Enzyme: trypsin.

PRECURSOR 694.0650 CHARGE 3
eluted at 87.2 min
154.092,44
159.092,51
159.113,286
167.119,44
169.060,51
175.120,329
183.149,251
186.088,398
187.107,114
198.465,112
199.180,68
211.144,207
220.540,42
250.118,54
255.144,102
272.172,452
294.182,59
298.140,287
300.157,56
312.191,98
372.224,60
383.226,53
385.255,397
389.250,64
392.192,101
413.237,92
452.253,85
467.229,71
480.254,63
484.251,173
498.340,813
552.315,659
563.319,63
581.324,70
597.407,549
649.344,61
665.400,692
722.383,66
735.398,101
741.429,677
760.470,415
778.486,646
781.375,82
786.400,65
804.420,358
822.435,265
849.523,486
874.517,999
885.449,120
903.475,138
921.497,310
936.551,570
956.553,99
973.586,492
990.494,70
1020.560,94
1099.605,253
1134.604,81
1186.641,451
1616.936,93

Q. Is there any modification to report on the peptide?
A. No modification to report.

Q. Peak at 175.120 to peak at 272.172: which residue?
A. Peak-to-peak difference 97.052; matches proline (P), residue mass 97.053.

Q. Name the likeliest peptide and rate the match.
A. SVPITTPPGASVVNYVLIPR, 99%

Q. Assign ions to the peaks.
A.
- 874.517: y7
- 498.340: y4
- 741.429: y14^2+
- 597.407: y5
- 973.586: y8
- 272.172: y2
- 760.470: y6
- 385.255: y3
- 175.120: y1
- 921.497: b10
- 159.113: a2
- 183.149: int(PI-28)
- 211.144: int(PI)
- 187.107: b2
- 255.144: y2-17
- 956.553: y8-17
- 312.191: int(PIT)
- 413.237: int(PITT)
- 581.324: b6-18
- 372.224: y6-17^2+
- 294.182: int(PIT-18)
- 300.157: int(TTP)

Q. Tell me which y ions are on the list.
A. y1, y2, y3, y4, y5, y6, y7, y8 and y14.

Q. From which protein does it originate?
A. Lethal giant larvae (Lgl)-like C-terminal domain-containing protein (SMACR_08603, A0A8S8ZWF4), residues 352 to 371.

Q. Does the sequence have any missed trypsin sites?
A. None.

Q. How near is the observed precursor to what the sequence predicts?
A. Referenced to the computed m/z of 694.0649, the error is +0.2 ppm.